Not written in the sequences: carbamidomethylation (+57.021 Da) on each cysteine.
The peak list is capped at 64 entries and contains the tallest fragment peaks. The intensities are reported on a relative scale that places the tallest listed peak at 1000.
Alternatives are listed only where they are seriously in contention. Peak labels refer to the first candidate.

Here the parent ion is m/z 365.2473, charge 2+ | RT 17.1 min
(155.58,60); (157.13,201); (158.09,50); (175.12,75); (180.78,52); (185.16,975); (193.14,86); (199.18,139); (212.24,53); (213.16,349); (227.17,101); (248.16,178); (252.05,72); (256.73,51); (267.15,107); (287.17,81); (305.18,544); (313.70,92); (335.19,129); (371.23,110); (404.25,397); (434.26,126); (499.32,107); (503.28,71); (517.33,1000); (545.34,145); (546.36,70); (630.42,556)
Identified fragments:
185.16,a2
199.18,internal LL-CO
213.16,b2
227.17,internal LL
248.16,y2
287.17,y3-H2O
305.18,y3
371.23,internal LVGT
404.25,y4
499.32,y5-H2O
517.33,y5
630.42,y6
Candidate: VLLVGTK (0.99)
PTMs: none; Molecular formula: C34H64N8O9; Precursor error: +0.6 ppm; Backbone bonds with an ion: 5 of 6

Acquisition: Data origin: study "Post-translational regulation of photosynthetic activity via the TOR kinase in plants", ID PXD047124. Species sampled: Nicotiana benthamiana. Conditions of this sample: material: leaf; treatment: biotin labelling; extract: streptavidin enrichment of biotinylated proteins. Proteolysis: trypsin. The peptide ions were fragmented by HCD; the mass spectrometer was Q Exactive.